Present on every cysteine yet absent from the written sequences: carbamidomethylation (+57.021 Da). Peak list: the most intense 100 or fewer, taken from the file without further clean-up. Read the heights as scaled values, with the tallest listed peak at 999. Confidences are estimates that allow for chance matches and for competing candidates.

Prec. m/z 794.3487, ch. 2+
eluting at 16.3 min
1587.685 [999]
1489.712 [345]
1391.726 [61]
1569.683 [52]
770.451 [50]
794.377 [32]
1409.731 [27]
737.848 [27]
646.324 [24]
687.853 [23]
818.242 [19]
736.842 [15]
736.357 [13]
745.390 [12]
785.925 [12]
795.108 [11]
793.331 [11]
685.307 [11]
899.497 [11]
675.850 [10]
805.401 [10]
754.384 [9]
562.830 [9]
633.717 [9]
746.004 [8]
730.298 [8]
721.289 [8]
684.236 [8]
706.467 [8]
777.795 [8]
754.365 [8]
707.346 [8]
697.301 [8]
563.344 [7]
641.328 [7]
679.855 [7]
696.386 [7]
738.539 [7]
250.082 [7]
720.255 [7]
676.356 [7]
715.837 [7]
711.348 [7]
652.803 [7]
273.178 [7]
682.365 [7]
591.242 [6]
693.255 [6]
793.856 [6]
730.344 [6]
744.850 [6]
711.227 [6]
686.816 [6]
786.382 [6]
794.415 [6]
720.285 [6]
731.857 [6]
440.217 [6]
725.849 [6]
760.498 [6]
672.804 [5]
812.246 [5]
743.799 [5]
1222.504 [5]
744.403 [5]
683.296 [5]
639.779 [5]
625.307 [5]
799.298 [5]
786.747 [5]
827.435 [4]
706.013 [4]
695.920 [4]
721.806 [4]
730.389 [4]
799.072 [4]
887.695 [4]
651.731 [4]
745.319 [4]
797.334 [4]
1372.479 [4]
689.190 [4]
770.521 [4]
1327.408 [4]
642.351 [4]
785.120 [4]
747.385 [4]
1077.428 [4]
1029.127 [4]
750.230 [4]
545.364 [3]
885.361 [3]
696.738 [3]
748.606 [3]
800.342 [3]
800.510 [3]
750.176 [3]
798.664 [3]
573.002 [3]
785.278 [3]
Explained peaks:
- 770.451: y6+
- 899.497: y7+ +E
- 562.830: y9++ +PK
- 646.324: y10++ +S(ph)
- 689.190: b5+
- 818.242: b6+ +E
- 721.289: b11++
- 720.255: b6-H3PO4+
- 1587.685: precursor+
Match: S(ph)ES(ph)PKEPEQLRK [strong, 90%]
Modified residues: phosphorylation on S1 and phosphorylation on S3; Calculated monoisotopic mass: 1586.6743 Da; Error: +5.4 ppm; Measured neutral mass: 1586.683 Da; Order not fixed by the main ion series: S1-E2, P4-K5, P7-R11

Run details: This sample is of Homo sapiens origin. Conditions of this sample: strain: HEK293T; material: cell lysate; extract: TiO2 phosphopeptide enrichment. Proteins were digested with trypsin.